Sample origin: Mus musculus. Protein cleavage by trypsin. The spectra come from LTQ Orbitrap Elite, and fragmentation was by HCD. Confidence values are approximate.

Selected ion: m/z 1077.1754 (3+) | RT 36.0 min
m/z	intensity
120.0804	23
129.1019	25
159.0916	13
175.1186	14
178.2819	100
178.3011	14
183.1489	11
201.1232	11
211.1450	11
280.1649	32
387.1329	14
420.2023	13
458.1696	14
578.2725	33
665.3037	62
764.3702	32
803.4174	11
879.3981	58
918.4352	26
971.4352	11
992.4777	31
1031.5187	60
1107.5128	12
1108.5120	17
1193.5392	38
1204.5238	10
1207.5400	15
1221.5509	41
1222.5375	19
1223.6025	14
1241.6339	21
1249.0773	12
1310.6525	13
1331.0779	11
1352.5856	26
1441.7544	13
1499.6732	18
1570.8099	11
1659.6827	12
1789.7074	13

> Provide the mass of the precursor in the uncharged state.
The value is 3228.504 Da, the product of (m/z − 1.00728) and 3.

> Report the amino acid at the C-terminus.
Residue: arginine (R).

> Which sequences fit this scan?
{"KLMSANASDLPLSIEC[Carbamidomethyl]FMNDIDVSGTMNR": "high"}

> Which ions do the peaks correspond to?
120.0804 → imm F
175.1186 → y1
183.1489 → internal LP-CO
201.1232 → internal LS
211.1450 → internal LP
420.2023 → y3
578.2725 → y5
665.3037 → y6
764.3702 → y7
803.4174 → b8
879.3981 → y8
918.4352 → b9
992.4777 → y9
1031.5187 → b10
1107.5128 → y10
1108.5120 → y10+i
1204.5238 → y11-NH3
1221.5509 → y11
1352.5856 → y12
1441.7544 → b14
1499.6732 → y13
1570.8099 → b15
1659.6827 → y14

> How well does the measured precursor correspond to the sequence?
The calculated m/z is 1077.1714, so the error is +3.7 ppm.